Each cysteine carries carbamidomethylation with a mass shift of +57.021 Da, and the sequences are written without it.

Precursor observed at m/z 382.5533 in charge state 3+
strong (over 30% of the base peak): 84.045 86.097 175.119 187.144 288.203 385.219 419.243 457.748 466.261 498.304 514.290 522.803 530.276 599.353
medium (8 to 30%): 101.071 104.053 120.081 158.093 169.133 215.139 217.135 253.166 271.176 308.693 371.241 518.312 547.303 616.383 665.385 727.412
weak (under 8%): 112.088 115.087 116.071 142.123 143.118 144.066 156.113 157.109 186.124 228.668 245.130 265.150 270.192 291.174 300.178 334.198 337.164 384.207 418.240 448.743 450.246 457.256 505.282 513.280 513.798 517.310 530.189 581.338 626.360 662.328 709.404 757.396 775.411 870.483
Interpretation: TLRLDQMIR (confidence 99%)
Modified residues: none; Elemental formula: C48H88N16O14S; Precursor mass error: -0.5 ppm; Explained intensity: 87%; Bonds covered: 8 of 8; From protein: DNA gyrase subunit A (gyrA, Q0RUP1); Taxon: Frankia alni; Order not shown by the fragments: none
Peaks accounted for: 175.119 [y1 +R]; 288.203 [y2 +I]; 419.243 [y3 +M]; 547.303 [y4 +Q]; 662.328 [y5 +D]; 775.411 [y6 +L]; 466.261 [y7^2 +R]; 522.803 [y8^2 +L]; 215.139 [b2 +TL]; 371.241 [b3 +R]; 186.124 [b3^2]; 599.353 [b5 +LD]; 300.178 [b5^2]; 727.412 [b6 +Q]; 157.109 [y1-H2O]; 158.093 [y1-NH3]; 270.192 [y2-H2O]; 271.176 [y2-NH3]; 530.276 [y4-NH3]; 757.396 [y6-H2O]; 457.256 [y7-H2O^2]; 457.748 [y7-NH3^2]; 513.798 [y8-H2O^2]; 514.290 [y8-NH3^2]; 581.338 [b5-H2O]; 291.174 [b5-H2O^2]; 709.404 [b6-H2O]; 187.144 [a2]; 217.135 [internal-MI-CO]; 245.130 [internal-MI]; 385.219 [internal-RLD]; 498.304 [internal-LRLD]; 513.280 [internal-RLDQ]; 84.045 [Imm-Q-NH3]; 86.097 [Imm-L/I]; 101.071 [Imm-Q]; 104.053 [Imm-M]; 112.088 [Imm-R-NH3]

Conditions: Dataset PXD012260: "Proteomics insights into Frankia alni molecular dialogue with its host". Organism of origin: Frankia alni ACN14a. Recorded for this sample: strain: ACN14a. Protein cleavage by trypsin. Acquired on Q Exactive.